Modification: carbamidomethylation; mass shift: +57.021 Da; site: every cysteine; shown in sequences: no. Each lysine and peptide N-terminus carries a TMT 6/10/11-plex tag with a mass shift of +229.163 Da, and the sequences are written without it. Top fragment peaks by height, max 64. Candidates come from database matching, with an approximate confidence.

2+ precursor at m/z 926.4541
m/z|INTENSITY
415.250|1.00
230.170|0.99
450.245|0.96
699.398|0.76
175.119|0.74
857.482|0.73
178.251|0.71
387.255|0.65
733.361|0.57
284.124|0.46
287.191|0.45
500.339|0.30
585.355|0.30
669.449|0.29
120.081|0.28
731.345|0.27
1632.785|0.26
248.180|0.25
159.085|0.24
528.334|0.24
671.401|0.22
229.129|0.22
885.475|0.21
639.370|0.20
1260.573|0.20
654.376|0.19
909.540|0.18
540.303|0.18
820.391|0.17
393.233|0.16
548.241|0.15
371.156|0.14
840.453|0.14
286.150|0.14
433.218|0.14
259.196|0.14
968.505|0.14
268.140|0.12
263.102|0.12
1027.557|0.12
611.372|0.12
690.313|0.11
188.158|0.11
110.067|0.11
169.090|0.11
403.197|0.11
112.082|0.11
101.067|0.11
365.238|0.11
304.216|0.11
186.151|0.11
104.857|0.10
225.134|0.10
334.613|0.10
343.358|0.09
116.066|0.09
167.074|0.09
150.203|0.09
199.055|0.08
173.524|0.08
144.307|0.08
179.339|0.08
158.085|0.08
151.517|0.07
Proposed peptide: GQLGNWM[Oxidation]SPADFQR
Chance of being right: 99%
Runners-up: none
Modifications: oxidation on M7
Chemical formula: C78[13C]4H123N22[15N]O24S
Calculated monoisotopic mass: 1850.8937 Da
Precursor mass error: -0.0 ppm
Intensity explained: 62%
Cleavages seen: 10 of 13
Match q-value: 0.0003
Species: Homo sapiens
Residues the ladder does not order: P9-D11, F12-Q13
What each peak is:
m/z 175.119: y(1)
m/z 450.245: y(3)
m/z 733.361: y(6)
m/z 820.391: y(7)
m/z 287.191: b(1)
m/z 415.250: b(2)
m/z 528.334: b(3)
m/z 585.355: b(4)
m/z 699.398: b(5)
m/z 885.475: b(6)
m/z 286.150: y(2)-NH3
m/z 433.218: y(3)-NH3
m/z 548.241: y(4)-NH3
m/z 1260.573: y(11)-CH4SO
m/z 259.196: a(1)
m/z 387.255: a(2)
m/z 500.339: a(3)
m/z 671.401: a(5)
m/z 857.482: a(6)
m/z 263.102: int DF
m/z 284.124: int PAD
m/z 371.156: int SPAD
m/z 120.081: imm. F
m/z 230.170: intact tag

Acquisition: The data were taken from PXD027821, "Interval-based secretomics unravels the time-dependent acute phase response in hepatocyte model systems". The sample was taken from Homo sapiens. The peptides result from digestion with trypsin. Spectrometer: Q Exactive.